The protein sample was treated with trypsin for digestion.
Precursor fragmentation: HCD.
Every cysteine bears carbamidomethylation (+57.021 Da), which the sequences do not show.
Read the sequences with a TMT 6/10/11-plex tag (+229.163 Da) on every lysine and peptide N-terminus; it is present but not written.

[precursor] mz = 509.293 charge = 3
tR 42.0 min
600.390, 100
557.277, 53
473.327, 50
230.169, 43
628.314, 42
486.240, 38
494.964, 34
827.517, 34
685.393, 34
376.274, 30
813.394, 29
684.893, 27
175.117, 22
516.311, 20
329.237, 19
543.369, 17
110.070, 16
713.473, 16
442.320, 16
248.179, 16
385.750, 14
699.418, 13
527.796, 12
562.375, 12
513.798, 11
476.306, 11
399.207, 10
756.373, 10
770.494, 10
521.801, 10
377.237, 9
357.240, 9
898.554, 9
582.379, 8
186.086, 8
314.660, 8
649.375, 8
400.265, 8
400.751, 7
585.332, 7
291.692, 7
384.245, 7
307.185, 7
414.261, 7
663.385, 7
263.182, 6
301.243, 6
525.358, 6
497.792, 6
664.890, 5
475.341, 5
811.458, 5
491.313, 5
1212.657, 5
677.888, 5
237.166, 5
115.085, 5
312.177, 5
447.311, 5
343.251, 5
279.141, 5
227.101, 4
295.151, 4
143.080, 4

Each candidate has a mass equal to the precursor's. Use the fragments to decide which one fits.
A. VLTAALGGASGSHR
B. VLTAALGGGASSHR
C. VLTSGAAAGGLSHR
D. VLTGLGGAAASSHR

Option D. The matched b and y ions number 6 for A, 9 for B, 6 for C and 18 for D.

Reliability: firm, 99%
Fragment ions: immonium H 110.070; internal AA-CO 115.085; internal AA 143.080; y1 175.117; internal GGA 186.086; whole tag 230.169; y5++ 279.141; y2-NH3 295.151; a1 301.243; y2 312.177; y6++ 314.660; b1 329.237; y3 399.207; b2 442.320; y4 486.240; b3-H2O 525.358; b3 543.369; y5 557.277; b4-H2O 582.379; b4 600.390; y6 628.314; b5 713.473; y8 756.373; b6 770.494; y9 813.394; b7 827.517; b8 898.554